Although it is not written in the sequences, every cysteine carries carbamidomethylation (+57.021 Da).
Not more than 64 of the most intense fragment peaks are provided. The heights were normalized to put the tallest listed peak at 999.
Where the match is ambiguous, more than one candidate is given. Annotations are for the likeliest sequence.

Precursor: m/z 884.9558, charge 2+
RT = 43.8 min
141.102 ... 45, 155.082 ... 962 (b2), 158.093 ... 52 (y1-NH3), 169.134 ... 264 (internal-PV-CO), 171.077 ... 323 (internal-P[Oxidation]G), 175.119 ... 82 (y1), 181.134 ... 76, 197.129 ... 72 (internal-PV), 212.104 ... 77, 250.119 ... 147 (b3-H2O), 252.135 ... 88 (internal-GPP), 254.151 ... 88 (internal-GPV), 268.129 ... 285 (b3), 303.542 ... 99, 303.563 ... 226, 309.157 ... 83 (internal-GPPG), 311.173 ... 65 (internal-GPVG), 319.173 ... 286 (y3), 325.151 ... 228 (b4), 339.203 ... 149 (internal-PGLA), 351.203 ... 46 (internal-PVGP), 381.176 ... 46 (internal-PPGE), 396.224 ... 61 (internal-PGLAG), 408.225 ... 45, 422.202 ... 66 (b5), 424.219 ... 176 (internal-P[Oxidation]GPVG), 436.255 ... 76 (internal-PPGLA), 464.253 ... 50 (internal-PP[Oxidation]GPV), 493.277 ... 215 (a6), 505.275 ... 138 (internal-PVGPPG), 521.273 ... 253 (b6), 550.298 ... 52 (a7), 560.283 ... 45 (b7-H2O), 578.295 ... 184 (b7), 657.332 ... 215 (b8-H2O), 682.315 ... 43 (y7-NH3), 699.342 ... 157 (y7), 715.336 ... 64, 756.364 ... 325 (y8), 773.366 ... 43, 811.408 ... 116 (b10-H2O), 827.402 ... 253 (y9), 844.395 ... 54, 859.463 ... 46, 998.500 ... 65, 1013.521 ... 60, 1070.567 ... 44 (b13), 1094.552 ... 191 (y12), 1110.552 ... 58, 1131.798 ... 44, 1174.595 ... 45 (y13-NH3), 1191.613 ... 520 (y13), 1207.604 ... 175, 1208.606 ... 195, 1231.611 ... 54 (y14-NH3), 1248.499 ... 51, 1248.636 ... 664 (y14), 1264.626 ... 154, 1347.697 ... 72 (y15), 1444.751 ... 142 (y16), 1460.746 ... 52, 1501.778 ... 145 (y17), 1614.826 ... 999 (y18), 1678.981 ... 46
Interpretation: GPP[Oxidation]GPVGPPGLAGPPGESGR, very likely
PTMs: oxidation on P3 | Calculated mass: 1767.8904 Da | Precursor mass error: +3.8 ppm | Intensity explained: 84% | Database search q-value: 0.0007 | Measured neutral mass: 1767.897 Da

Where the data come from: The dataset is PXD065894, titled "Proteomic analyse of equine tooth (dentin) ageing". Sample organism: Equus caballus. Conditions of this sample: material: dentin. Cleaved with trypsin. MS/MS acquired on Q Exactive HF.